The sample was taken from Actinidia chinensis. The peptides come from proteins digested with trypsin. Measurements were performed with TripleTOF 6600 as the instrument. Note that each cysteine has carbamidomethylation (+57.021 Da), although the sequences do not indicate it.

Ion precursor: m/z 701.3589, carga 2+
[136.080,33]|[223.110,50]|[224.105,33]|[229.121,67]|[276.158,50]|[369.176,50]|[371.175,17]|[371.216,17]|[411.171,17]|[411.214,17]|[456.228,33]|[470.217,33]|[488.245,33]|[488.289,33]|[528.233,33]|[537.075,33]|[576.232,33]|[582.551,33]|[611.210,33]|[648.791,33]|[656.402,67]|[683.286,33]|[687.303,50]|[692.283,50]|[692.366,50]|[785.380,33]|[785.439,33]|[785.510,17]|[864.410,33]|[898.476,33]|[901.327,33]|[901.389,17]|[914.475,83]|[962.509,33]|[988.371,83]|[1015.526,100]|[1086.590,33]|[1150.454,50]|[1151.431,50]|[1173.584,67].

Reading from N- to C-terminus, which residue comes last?
Lysine (K)

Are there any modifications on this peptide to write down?
Negative.

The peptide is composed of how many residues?
Number of residues: 13.

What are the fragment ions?
229.121 (b2) | 276.158 (y2) | 369.176 (b4-H2O) | 470.217 (b5-H2O) | 488.245 (b5) | 656.402 (y6) | 692.366 (parent-H2O++) | 785.439 (y7) | 914.475 (y8) | 1015.526 (y9) | 1173.584 (y11)

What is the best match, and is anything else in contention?
VESATEEPALVEK
Estimated confidence: 0.99
Competing matches: none found

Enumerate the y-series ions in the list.
y2, y6, y7, y8, y9 and y11.

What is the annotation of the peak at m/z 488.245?
m/z 488.245 is labelled b5, which refers to the first 5 residues (VESAT), charge 1+.

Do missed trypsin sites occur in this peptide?
None.